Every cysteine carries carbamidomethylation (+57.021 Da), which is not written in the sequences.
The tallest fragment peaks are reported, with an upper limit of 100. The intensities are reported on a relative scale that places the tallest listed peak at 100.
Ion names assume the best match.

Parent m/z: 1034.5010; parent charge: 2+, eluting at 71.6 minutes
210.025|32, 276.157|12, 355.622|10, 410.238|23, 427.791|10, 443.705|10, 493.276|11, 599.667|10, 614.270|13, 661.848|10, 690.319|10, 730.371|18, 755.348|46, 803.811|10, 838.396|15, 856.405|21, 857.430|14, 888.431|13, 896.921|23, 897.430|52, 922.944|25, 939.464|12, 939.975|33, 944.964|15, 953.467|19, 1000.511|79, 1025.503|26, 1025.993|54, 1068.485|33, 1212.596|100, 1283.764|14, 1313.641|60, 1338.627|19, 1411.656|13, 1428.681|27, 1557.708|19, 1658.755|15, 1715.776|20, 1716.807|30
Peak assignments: 276.157 y3; 730.371 y7; 1000.511 y9; 1212.596 y11; 1313.641 y12; 1428.681 y13; 1557.708 y14; 1658.755 y15; 1715.776 y16; 410.238 b4; 755.348 b7; 856.405 b8; 953.467 b9; 1068.485 b10; 1338.627 b12; 896.921 b16^2+; 1411.656 y13-NH3; 493.276 b5-H2O; 838.396 b8-H2O; 944.964 b17-NH3^2+; 1025.503 p-H2O^2+; 1025.993 p-NH3^2+
Likeliest peptide: (pyro)-QIKGTEDTPDNRPQTQISG (99%)
Elemental formula: C85H138N26O34 | Explained intensity: 69% | Cleavages seen: 10 of 18 | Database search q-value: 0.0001 | Observed mass: 2066.987 Da

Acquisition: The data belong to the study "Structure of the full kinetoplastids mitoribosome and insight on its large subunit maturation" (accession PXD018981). The study's record names Leishmania tarentolae and Trypanosoma cruzi cruzi. Proteins precipitated in cold ammonium acetate/methanol, digested with trypsin, analysed by nanoLC-MS/MS on a Q Exactive Plus with EASY-nanoLC 1000, label-free. Proteins were digested with trypsin.